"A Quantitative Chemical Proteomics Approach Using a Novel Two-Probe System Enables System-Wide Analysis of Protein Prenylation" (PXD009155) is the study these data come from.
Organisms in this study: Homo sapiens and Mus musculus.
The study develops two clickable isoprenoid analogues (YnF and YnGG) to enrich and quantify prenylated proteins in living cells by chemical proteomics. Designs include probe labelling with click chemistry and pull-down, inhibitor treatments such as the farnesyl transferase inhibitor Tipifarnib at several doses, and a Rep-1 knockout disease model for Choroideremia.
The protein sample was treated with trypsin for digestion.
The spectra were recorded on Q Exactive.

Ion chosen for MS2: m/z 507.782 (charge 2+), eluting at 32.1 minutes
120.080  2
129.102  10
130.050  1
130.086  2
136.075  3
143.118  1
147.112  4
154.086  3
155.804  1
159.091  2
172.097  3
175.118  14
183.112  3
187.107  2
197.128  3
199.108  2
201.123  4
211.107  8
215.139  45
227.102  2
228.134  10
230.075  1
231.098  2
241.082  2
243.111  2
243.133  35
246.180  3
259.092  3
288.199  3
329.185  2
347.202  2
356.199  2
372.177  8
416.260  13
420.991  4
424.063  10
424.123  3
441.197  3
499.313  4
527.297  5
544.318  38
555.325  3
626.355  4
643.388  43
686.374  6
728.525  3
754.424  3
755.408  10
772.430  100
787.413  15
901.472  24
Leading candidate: LEEVQQLR (confidence 99%)
Calculated monoisotopic mass: 1013.5506 Da; Cleavages seen: 7 of 7; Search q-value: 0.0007
Annotation: y(1) = 175.118 | y(2) = 288.199 | y(3) = 416.260 | y(4) = 544.318 | y(5) = 643.388 | y(6) = 772.430 | y(7) = 901.472 | b(2) = 243.133 | b(3) = 372.177 | y(4)-NH3 = 527.297 | y(5)-NH3 = 626.355 | y(6)-H2O = 754.424 | y(6)-NH3 = 755.408 | a(2) = 215.139 | internal-VQ = 228.134 | internal-EE-CO = 231.098 | internal-EE-H2O = 241.082 | internal-EE = 259.092